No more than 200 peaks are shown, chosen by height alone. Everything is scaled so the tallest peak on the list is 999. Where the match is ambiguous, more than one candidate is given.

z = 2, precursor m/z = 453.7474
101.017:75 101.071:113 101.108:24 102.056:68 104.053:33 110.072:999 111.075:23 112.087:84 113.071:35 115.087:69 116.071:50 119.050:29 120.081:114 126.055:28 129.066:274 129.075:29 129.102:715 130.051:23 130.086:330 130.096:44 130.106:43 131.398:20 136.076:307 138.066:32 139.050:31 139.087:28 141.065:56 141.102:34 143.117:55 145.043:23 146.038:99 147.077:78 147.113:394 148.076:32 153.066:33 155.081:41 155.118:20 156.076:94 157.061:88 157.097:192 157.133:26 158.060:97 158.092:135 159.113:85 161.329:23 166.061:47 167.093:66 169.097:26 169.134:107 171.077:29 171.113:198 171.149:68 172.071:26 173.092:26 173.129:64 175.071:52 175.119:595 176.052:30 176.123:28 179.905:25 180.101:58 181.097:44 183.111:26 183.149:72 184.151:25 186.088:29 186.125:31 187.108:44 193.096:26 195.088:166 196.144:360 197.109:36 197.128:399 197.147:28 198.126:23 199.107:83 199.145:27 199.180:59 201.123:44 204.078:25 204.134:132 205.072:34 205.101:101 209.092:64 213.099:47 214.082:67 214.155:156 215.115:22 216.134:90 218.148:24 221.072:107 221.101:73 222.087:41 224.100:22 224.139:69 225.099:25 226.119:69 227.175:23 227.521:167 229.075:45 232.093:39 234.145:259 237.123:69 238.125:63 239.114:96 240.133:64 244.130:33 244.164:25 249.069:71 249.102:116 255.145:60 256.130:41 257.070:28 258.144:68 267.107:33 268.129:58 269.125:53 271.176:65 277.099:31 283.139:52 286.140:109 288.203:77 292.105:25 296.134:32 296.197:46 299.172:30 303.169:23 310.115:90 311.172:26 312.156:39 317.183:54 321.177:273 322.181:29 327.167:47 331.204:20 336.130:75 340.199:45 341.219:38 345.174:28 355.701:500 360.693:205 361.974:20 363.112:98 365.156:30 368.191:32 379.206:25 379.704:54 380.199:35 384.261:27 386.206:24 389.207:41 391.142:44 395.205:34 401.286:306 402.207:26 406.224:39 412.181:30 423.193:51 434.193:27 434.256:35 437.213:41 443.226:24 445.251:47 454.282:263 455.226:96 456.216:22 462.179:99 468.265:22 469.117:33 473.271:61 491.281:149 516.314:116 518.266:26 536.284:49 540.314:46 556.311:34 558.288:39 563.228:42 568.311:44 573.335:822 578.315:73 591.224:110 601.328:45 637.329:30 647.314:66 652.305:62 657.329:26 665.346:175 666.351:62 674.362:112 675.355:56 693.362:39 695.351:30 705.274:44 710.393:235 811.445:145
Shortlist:
1) QISSGISSK - confident
Calculated monoisotopic mass: 905.4818 Da | Explained intensity: 18% | Bonds covered: 6 of 8 | Protein match: HAUS augmin-like complex subunit 6 (HAUS6, Q7Z4H7) | Peptide ends: one end was not made by the enzyme
Fragment ions:
  147.113 y1
  234.145 y2
  321.177 y3
  491.281 y5
  578.315 y6
  665.346 y7
  129.102 y1-H2O
  130.086 y1-NH3
  216.134 y2-H2O
  303.169 y3-H2O
  473.271 y5-H2O
  224.139 b2-H2O
  311.172 b3-H2O
  312.156 b3-NH3
  568.311 b6-H2O
  101.071 a1
  214.155 a2
  101.108 K immonium
  322.181 y3 13C
  666.351 y7 13C

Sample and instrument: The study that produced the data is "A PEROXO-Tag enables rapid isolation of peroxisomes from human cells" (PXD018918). The origin of the sample is Homo sapiens. Sample conditions: strain: HEK293T; material: whole-cell lysate; extract: none (whole-cell digest); pool: Control-PEROXO and HA-PEROXO cells combined, high pH fractionated. Enzyme used for proteolysis: trypsin. Instrument of acquisition: Q Exactive HF-X.